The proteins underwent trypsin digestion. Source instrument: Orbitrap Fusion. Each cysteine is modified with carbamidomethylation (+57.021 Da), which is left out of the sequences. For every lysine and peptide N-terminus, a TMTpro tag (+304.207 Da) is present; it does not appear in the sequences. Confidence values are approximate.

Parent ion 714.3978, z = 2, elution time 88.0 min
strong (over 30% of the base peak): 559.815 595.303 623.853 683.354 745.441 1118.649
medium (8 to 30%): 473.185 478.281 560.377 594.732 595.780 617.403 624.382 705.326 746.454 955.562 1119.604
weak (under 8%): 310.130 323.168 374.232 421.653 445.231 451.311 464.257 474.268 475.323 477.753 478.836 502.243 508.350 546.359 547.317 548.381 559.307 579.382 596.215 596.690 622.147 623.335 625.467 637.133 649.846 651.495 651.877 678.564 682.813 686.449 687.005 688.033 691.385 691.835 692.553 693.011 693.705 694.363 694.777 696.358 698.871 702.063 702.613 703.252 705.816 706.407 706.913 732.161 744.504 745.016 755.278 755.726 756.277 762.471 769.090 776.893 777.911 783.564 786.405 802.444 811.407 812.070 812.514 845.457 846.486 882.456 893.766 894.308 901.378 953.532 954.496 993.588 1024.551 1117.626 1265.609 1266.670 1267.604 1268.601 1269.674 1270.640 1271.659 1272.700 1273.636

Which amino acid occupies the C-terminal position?
Y = tyrosine.

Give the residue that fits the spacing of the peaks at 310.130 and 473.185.
gap=163.055; residue=tyrosine (Y); residue mass=163.063

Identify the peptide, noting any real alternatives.
GIAAQPLYAGY
Certainty: 0.99
Lower-ranked matches: none close

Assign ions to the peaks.
310.130 y3, 473.185 y4, 475.323 b2, 546.359 b3, 617.403 b4, 683.354 y6, 745.441 b5, 746.454 b5 iso1, 811.407 y7, 882.456 y8, 955.562 b7, 1118.649 b8

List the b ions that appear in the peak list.
b2, b3, b4, b5, b7 and b8.